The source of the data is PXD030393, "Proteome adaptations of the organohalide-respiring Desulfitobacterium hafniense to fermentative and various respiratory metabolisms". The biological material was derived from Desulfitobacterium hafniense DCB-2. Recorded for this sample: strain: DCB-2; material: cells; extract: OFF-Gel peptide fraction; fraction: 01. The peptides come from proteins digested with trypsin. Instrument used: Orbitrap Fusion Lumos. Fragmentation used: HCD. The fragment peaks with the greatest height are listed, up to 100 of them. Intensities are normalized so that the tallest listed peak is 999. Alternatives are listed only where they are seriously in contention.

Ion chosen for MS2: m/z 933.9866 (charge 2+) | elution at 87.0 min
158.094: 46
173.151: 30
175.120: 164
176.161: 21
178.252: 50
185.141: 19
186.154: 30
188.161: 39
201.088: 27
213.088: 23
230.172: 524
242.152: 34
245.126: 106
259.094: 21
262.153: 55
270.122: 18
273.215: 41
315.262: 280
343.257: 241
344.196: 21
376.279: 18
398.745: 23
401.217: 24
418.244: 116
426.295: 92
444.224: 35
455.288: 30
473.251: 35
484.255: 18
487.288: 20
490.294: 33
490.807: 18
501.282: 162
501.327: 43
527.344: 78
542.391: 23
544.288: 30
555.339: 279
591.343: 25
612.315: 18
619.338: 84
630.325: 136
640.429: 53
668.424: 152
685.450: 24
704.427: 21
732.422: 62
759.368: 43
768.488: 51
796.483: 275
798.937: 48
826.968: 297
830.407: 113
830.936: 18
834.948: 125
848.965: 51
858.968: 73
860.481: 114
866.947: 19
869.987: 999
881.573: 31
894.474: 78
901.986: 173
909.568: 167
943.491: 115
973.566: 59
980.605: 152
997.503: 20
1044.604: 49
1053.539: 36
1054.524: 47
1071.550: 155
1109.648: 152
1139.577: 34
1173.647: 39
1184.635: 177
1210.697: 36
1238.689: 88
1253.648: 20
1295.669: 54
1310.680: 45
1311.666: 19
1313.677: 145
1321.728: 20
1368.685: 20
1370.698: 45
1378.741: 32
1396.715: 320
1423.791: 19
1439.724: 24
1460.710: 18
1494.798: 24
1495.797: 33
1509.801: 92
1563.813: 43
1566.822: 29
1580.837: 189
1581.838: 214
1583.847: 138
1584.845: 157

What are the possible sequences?
(+229.16)-LM(+15.99)EIQLAEEM(+15.99)GVSR, confident

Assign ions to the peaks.
158.09 (y(1)-NH3) | 175.12 (y(1)) | 230.17 (cleaved tag) | 245.13 (y(2)-NH3) | 262.15 (y(2)) | 315.26 (a(1)) | 343.26 (b(1)) | 344.20 (y(3)-NH3) | 401.22 (y(4)-NH3) | 418.24 (y(4)) | 426.30 (b(2)-CH4SO) | 490.29 (b(2)) | 501.28 (y(5)-CH4SO) | 555.34 (b(3)-CH4SO) | 591.34 (a(3)) | 619.34 (b(3)) | 630.33 (y(6)-CH4SO) | 668.42 (b(4)-CH4SO) | 704.43 (a(4)) | 732.42 (b(4)) | 759.37 (y(7)-CH4SO) | 796.48 (b(5)-CH4SO) | 830.41 (y(8)-CH4SO) | 860.48 (b(5)) | 901.99 (prec-CH4SO++) | 909.57 (b(6)-CH4SO) | 943.49 (y(9)-CH4SO) | 973.57 (b(6)) | 980.61 (b(7)-CH4SO) | 1044.60 (b(7)) | 1071.55 (y(10)-CH4SO) | 1109.65 (b(8)-CH4SO) | 1173.65 (b(8)) | 1184.64 (y(11)-CH4SO) | 1238.69 (b(9)-CH4SO) | 1313.68 (y(12)-CH4SO) | 1460.71 (y(13)-CH4SO)

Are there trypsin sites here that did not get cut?
No missed cleavages.

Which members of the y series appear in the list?
y1, y2 and y4.